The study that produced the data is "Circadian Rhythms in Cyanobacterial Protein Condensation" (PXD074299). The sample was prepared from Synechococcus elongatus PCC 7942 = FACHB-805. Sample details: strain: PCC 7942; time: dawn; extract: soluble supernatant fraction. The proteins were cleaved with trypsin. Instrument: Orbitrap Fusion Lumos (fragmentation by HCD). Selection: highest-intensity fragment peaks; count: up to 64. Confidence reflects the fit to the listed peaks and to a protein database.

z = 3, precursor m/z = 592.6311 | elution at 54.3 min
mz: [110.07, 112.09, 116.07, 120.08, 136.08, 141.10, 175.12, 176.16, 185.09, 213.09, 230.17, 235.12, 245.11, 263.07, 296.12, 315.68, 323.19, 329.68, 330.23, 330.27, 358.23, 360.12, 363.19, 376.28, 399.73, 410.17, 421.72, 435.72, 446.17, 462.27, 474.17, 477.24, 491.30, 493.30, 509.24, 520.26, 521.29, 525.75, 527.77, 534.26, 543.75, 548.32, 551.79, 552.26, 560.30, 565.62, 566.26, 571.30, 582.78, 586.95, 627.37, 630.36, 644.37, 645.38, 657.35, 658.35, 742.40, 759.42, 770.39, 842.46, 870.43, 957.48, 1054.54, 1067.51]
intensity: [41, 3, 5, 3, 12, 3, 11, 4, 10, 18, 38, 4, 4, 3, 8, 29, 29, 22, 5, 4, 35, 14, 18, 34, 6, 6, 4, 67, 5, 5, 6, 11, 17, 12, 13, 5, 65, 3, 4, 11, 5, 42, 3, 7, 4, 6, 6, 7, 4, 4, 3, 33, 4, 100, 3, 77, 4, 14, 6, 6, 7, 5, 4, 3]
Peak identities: 376.28: y1; 491.30: y2; 548.32: y3; 645.38: y4; 323.19: y4++; 759.42: y5; 358.23: b1; 521.29: b2; 658.35: b3; 329.68: b3++; 870.43: b5; 435.72: b5++; 509.24: b6++; 566.26: b7++; 627.37: y4-H2O; 742.40: y5-NH3; 842.46: y6-CH4SO; 957.48: y7-CH4SO; 1054.54: y8-CH4SO; 1067.51: b7-CH4SO; 330.23: a1; 493.30: a2; 630.36: a3; 571.30: prec-CH4SO+++; 586.95: prec-NH3+++; 185.09: internal-PD-CO; 213.09: internal-PD; 235.12: internal-HP; 263.07: internal-DM(ox); 360.12: internal-PDM(ox); 474.17: internal-PDM(ox)N; 110.07: imm H; 136.08: imm Y; 230.17: intact tag
Likeliest peptide: (tmt)-QYHPDM(ox)NPGDK(tmt), 99%
Calculated monoisotopic mass: 1774.8714 Da | Error: +0.0 ppm | Matched intensity: 80% | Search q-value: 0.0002 | Source protein: Heat shock protein DnaJ-like (Synpcc7942_1789, Q31MA0) | Protein's organism: Synechococcus elongatus | Neutral mass: 1774.871 Da